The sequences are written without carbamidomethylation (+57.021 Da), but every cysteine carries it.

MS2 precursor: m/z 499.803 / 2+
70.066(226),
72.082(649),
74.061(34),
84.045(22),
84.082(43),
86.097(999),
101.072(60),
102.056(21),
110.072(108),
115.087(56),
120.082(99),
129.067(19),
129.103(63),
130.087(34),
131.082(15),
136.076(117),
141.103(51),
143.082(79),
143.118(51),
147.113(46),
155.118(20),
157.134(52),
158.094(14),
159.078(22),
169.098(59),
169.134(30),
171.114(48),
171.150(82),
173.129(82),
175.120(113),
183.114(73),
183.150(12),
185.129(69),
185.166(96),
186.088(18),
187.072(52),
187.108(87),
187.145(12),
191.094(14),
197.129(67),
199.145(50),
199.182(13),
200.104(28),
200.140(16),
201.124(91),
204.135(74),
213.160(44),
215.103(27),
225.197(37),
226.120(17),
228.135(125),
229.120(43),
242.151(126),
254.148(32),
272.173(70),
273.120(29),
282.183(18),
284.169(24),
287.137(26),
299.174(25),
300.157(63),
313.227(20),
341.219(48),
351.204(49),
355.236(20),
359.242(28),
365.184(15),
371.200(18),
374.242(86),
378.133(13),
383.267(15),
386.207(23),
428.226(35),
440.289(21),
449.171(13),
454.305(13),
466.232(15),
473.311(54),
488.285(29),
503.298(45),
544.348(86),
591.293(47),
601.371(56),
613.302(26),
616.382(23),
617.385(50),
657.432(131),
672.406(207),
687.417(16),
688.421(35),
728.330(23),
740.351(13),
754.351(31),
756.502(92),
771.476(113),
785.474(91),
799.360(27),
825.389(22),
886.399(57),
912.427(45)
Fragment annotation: 86.10: imm. L/I, 72.08: imm. V, 672.41: y6, 228.14: b3, 771.48: y7, 175.12: y1, 101.07: a2, 601.37: y5, 341.22: int(AVVA), 488.29: y4, 359.24: y3, 84.05: imm. E-H2O, 102.06: imm. E, 129.07: b2, 200.14: a3, 383.27: int(VVAL), 158.09: y1-NH3
Rank 1: GAVVALEALR
ID confidence: 99%
Could also be: none
Chemical formula: C44H79N13O13; Theoretical neutral mass: 997.5920 Da; Share of listed intensity explained: 39%; Protein match: Uridine phosphorylase (udp, A0ABY3ZF23); Residues whose order the peaks leave open: G1-A2, A8-L9

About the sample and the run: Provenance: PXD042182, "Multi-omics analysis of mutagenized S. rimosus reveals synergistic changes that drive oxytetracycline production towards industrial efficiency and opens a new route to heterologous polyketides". Sampled organism(s): Streptomyces rimosus subsp. rimosus. Proteins were subjected to digestion with trypsin. The spectra were recorded on Q Exactive HF. Charge deconvolution was applied to those fragments whose charge was readable.